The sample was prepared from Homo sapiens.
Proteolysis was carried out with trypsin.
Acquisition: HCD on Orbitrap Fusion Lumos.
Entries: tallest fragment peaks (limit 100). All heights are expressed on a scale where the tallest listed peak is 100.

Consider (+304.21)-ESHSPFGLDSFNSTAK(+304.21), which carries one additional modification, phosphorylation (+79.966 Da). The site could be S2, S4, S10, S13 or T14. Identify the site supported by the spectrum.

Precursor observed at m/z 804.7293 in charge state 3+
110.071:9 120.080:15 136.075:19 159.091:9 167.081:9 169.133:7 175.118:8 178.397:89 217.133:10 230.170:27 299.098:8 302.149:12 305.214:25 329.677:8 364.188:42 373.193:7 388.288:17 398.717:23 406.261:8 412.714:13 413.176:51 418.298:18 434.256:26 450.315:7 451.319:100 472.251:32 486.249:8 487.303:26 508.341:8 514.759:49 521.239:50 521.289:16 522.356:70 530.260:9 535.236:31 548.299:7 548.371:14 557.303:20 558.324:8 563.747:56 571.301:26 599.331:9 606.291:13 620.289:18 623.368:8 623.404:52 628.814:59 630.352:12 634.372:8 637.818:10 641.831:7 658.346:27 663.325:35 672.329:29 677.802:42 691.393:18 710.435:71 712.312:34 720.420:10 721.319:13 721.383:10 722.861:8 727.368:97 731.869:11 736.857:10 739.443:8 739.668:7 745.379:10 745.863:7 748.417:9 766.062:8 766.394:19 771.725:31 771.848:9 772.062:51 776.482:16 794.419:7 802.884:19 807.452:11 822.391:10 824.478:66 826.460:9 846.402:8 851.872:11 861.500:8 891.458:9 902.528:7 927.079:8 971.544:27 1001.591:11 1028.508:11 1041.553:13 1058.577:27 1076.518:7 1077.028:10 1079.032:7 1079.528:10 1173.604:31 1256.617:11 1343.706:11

The modification is on S4: (+304.21)-ESHS(+79.97)PFGLDSFNSTAK(+304.21). With the modification on S4 there is a fit to b3^2 at 329.677 and b3 at 658.346; with it on S2 there is not. For b4^2 at 413.176, b7^2 at 563.747 and b9^2 at 677.802, S4 gives a match and placement on S10 gives none. Modification at S4 explains b7^2 at 563.747, y4 at 710.435 and y5 at 824.478; modification at S13 does not.

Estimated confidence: 99%
Fragment assignments:
- imm(H), 110.071
- imm(F), 120.080
- internal-PFG, 302.149
- tag ion, 305.214
- b3^2, 329.677
- b4-98^2, 364.188
- a1, 406.261
- b5-98^2, 412.714
- b4^2, 413.176
- b1, 434.256
- y1, 451.319
- b6-98^2, 486.249
- b7-98^2, 514.759
- b2, 521.289
- y2, 522.356
- internal-PFGLD, 530.260
- b6^2, 535.236
- b7^2, 563.747
- b8-98^2, 571.301
- b8^2, 620.289
- y3, 623.404
- b9-98^2, 628.814
- a3, 630.352
- b3, 658.346
- b10-98^2, 672.329
- b9^2, 677.802
- y4, 710.435
- b10-18^2, 712.312
- b10^2, 721.319
- b4-98, 727.368
- b11-98^2, 745.863
- parent-98^3, 772.062
- y12^2, 794.419
- b12-98^2, 802.884
- y5-17, 807.452
- y5, 824.478
- b13-98^2, 846.402
- b12^2, 851.872
- y6, 971.544
- b7-98, 1028.508
- y7-17, 1041.553
- y7, 1058.577
- y8, 1173.604
- b9-98, 1256.617
- y10, 1343.706